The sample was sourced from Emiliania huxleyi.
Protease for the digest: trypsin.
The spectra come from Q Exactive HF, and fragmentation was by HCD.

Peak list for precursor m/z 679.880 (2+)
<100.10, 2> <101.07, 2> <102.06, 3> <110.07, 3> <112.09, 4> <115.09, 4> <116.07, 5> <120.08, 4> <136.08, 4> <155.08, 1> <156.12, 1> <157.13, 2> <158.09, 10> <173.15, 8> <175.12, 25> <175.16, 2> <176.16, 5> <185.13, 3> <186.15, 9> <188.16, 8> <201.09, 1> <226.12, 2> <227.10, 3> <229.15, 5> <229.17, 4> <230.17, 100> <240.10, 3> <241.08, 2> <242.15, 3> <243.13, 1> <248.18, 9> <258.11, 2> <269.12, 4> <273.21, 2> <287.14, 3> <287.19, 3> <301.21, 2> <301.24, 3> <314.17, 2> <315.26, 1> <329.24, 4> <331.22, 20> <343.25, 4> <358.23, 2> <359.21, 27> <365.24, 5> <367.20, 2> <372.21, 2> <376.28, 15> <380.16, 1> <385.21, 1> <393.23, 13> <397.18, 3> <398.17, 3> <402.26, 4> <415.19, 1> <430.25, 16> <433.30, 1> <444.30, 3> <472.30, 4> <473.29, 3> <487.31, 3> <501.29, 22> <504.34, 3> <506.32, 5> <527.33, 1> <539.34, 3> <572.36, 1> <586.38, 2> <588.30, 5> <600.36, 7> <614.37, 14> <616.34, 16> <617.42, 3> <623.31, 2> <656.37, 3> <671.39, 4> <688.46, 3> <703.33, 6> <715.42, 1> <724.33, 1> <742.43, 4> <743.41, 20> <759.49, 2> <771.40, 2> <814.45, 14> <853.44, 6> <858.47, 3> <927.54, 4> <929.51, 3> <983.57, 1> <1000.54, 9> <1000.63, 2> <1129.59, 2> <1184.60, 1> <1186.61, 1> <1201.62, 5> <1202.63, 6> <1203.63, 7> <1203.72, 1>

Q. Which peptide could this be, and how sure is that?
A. [+229.1629]-EAALEALQER, 99%

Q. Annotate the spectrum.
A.
  175.12 y1
  616.34 y5
  858.47 y7
  929.51 y8
  1000.54 y9
  359.21 b1
  430.25 b2
  501.29 b3
  614.37 b4
  743.41 b5
  814.45 b6
  927.54 b7
  158.09 y1-NH3
  287.14 y2-NH3
  415.19 y3-NH3
  331.22 a1
  402.26 a2
  473.29 a3
  586.38 a4
  715.42 a5
  314.17 internal-ALE
  385.21 internal-AALE
  101.07 imm Q
  102.06 imm E
  112.09 imm R-NH3
  230.17 cleaved tag
Probable second peptide in the scan: [+229.1629]-ELQAALQK[+229.1629] (2+), giving y1 376.28, b2 472.30, y2 504.34, b3 600.36, y3 617.42, b4 671.39, y4 688.46, b5 742.43, y5 759.49, b7 983.57, y7 1000.63